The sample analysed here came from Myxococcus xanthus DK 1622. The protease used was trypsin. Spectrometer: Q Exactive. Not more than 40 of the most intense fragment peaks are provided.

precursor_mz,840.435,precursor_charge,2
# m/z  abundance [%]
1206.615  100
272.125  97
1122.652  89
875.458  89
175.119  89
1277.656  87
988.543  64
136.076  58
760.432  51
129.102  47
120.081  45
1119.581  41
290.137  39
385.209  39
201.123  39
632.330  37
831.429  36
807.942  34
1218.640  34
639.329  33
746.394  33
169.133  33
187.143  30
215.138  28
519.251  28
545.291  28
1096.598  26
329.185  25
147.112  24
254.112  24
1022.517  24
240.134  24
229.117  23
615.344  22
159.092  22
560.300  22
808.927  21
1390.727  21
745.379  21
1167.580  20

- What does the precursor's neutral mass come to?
  A neutral mass of 1678.855 Da follows from (m/z − 1.00728) × 2.

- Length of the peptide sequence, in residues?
  15 amino acid residues.

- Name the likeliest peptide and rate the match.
  1) STTLASMIDKINTER, 99%

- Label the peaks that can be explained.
  175.119: y1+, 187.143: internal-TL-CO, 201.123: internal-ID-CO, 215.138: internal-TL, 229.117: internal-ID, 272.125: b3-H2O+, 290.137: b3+, 385.209: b4-H2O+, 519.251: y4+, 560.300: y9++, 632.330: y5+, 639.329: y11++, 746.394: y13++, 760.432: y6+, 831.429: prec-H2O++, 875.458: y7+, 988.543: y8+, 1119.581: y9+, 1206.615: y10+, 1277.656: y11+, 1390.727: y12+

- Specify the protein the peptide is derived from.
  PilT (pilT, Q6LE25), residues 138 to 152; number of other genes with the same peptide: 2.

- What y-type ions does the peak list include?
  y1, y4, y5, y6, y7, y8, y9, y10, y11, y12 and y13.

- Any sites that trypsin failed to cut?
  Cleavage was missed after K10, for a total of 1.

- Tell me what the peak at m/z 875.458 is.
  m/z 875.458 = y7+; the last 7 residues (DKINTER), charge 1+.